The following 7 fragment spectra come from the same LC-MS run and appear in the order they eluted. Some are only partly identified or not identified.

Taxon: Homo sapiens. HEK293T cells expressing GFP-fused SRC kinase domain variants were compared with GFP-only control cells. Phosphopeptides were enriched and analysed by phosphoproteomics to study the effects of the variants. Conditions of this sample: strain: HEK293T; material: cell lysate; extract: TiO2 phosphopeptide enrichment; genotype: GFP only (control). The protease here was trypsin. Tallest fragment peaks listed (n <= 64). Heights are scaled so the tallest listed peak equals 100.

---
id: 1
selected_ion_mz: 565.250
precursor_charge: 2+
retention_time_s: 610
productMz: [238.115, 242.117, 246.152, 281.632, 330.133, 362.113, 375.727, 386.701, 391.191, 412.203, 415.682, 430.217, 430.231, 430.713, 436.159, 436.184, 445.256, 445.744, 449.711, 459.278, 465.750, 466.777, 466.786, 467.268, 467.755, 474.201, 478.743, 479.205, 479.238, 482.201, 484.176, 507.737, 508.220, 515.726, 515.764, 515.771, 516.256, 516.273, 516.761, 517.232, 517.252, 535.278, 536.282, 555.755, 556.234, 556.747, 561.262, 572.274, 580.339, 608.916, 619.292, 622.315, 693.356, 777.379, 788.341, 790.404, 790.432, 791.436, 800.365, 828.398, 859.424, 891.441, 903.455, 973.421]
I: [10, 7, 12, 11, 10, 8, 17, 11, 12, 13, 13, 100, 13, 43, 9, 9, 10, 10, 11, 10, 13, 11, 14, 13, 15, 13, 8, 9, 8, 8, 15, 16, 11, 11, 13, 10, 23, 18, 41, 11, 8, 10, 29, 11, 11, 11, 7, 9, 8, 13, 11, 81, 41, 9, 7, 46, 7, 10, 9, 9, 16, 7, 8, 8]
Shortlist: {"TAS(ph)PASSTTAR": 0.99}
Organism: Homo sapiens | Specificity: one end was not made by the enzyme
Explained peaks: 242.117 = b3-H3PO4 | 246.152 = y2 | 386.701 = y8-H2O^2 | 430.217 = y9-H3PO4^2 | 479.205 = y9^2 | 516.256 = precursor-H3PO4^2 | 535.278 = y5 | 556.234 = precursor-H2O^2 | 622.315 = y6 | 693.356 = y7 | 790.404 = y8 | 859.424 = y9-H3PO4

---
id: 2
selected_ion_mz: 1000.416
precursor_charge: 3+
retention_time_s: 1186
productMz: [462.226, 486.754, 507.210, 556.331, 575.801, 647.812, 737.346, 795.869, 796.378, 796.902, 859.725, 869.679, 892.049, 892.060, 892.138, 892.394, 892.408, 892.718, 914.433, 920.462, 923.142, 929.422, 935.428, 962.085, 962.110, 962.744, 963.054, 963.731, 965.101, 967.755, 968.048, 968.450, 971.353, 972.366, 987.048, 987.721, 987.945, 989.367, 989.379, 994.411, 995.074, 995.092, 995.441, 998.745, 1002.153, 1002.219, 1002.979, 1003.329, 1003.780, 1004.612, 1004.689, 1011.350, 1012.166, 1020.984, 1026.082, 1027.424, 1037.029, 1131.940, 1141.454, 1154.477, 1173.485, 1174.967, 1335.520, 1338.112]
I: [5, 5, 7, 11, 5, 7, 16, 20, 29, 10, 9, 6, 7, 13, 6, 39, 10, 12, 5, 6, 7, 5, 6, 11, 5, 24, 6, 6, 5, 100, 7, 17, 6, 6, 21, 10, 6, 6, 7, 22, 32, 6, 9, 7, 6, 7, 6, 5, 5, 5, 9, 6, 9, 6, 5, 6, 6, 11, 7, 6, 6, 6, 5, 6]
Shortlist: {"S(ph)GT(ph)PPRQGSITS(ph)PQANEQSVT(ph)PQRR": 0.20, "SGT(ph)PPRQGS(ph)ITS(ph)PQANEQSVT(ph)PQRR": 0.10, "S(ph)GTPPRQGS(ph)ITS(ph)PQANEQSVT(ph)PQRR": 0.10}
Explained peaks for the leading candidate: 462.226 = y7^2 | 556.331 = y4 | 737.346 = y5 | 795.869 = y13^2 | 796.378 = y13^2 iso1 | 967.755 = precursor-H3PO4^3 | 994.411 = precursor-H2O^3 | 1131.940 = b20^2 | 1141.454 = b10

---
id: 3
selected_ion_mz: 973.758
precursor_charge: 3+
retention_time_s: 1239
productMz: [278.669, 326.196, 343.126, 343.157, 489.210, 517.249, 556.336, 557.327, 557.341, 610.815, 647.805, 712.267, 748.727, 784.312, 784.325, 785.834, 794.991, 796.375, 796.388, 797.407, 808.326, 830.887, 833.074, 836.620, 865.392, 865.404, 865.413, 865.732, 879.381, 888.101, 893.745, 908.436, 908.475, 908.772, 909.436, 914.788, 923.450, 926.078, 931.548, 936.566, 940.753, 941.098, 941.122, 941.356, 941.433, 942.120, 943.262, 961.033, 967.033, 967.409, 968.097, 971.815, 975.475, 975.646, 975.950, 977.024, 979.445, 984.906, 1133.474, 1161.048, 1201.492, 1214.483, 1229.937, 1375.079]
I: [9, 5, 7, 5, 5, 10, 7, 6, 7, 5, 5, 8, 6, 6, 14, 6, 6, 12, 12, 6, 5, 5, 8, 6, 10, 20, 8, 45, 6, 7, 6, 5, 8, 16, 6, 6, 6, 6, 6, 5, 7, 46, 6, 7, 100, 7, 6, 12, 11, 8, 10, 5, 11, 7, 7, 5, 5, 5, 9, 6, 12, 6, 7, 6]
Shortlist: unassigned

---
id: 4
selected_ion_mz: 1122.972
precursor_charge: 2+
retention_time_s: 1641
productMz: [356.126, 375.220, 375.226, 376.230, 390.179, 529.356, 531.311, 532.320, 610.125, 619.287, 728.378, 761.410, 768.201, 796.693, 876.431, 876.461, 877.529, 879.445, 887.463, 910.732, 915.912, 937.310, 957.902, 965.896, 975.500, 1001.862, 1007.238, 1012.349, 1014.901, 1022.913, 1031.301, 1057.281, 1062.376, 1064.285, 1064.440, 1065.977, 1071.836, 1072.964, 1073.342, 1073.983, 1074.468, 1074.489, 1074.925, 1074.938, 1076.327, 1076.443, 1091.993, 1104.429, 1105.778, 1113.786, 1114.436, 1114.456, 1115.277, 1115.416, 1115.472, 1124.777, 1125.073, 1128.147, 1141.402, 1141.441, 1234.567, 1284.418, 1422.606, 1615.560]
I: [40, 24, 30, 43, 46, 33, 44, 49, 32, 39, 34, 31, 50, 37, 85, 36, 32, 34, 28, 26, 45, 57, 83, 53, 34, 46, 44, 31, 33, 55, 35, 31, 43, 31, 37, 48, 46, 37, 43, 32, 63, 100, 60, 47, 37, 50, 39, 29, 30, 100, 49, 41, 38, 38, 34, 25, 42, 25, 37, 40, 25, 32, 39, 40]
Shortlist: {"TVQEES(ph)EEEEVDETGVEVK": 0.70, "T(ph)VQEESEEEEVDETGVEVK": 0.15}
Explained peaks for the leading candidate: 375.226 = y3 | 531.311 = y5 | 761.410 = y7 | 876.431 = y8 | 975.500 = y9 | 1012.349 = b8 | 1022.913 = y17^2 | 1073.983 = precursor-H3PO4^2 | 1114.456 = precursor-NH3^2 | 1141.402 = b9

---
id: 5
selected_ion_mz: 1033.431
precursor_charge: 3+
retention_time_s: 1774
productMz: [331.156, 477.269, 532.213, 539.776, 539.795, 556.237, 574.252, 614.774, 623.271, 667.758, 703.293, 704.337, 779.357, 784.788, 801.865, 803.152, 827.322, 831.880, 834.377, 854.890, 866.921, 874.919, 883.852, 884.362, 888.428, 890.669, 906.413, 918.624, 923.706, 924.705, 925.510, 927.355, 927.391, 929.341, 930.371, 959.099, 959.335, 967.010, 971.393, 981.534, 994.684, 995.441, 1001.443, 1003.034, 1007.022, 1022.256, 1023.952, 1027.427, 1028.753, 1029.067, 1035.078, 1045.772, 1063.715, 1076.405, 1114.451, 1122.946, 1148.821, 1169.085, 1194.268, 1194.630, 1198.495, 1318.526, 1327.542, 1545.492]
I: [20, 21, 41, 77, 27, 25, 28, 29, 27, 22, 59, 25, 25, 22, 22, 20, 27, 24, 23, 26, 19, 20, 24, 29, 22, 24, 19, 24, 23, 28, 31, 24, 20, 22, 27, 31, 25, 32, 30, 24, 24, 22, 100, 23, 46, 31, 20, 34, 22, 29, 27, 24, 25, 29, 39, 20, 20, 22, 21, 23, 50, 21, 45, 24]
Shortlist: {"TSADAQEPAS(ph)PVVS(ph)PQQS(ph)PPTSPHTWR": 0.45}
Explained peaks: 532.213 = int(PAS(ph)PV) | 539.776 = y9^2 | 556.237 = b6-H2O | 574.252 = b6 | 623.271 = y10^2 | 703.293 = b7 | 834.377 = y14-H3PO4^2 | 1027.427 = precursor-H2O^3 | 1114.451 = y18^2 | 1198.495 = y20^2 | 1318.526 = y22-NH3^2

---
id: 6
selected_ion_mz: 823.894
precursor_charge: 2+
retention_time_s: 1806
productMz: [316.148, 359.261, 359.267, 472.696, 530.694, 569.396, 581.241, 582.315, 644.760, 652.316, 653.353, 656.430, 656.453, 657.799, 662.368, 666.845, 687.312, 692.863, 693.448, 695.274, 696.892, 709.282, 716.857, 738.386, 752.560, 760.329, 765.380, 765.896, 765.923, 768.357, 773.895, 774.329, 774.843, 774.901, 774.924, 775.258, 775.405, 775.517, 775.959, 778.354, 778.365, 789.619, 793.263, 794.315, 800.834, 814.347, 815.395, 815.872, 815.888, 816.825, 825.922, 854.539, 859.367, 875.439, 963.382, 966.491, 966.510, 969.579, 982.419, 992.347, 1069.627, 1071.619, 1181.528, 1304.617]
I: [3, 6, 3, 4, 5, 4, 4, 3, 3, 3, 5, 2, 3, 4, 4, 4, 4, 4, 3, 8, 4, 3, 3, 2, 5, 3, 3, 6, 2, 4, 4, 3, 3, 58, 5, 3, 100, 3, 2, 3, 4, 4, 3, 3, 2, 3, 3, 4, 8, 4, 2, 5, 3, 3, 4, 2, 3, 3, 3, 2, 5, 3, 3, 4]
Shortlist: {"T(ph)GSDHTNPTSPLLVK": 0.50, "TGS(ph)DHTNPTSPLLVK": 0.30}
Explained peaks for the leading candidate: 359.267 = y3 | 530.694 = b10-H2O^2 | 569.396 = y5 | 581.241 = b6-H3PO4 | 644.760 = b12^2 | 652.316 = b13-H3PO4^2 | 656.430 = y6 | 695.274 = b7-H3PO4 | 774.901 = precursor-H3PO4^2 | 775.405 = precursor-H3PO4^2 iso1 | 793.263 = b7 | 815.395 = precursor-NH3^2 | 854.539 = y8 | 1069.627 = y10

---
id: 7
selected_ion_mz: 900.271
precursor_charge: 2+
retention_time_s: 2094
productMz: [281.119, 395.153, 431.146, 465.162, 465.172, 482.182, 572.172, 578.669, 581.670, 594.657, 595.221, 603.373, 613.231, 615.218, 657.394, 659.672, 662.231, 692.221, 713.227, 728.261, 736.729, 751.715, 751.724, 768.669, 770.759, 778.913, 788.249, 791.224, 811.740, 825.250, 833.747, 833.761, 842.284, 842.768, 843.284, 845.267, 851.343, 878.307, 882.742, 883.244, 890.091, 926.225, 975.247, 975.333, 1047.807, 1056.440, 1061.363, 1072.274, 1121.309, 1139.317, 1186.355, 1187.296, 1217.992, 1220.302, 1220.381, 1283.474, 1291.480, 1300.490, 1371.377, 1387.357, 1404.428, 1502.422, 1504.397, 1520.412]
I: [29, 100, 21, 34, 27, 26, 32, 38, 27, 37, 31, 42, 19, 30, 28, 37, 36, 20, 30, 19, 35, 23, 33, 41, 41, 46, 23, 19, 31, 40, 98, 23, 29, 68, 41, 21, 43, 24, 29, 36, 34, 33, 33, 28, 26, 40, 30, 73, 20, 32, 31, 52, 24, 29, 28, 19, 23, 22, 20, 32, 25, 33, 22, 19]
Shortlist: {"DWEDDS(ph)DEDMSNFD": 0.85}
Organism: Homo sapiens | Specificity: one end was not made by the enzyme
Explained peaks: 395.153 = y3 | 431.146 = b3 | 465.162 = y4-NH3 | 482.182 = y4 | 595.221 = y5-H2O | 613.231 = y5 | 728.261 = y6 | 845.267 = b7-H3PO4 | 1072.274 = b8 | 1121.309 = y9-H2O | 1139.317 = y9 | 1187.296 = b9 | 1387.357 = b11-H2O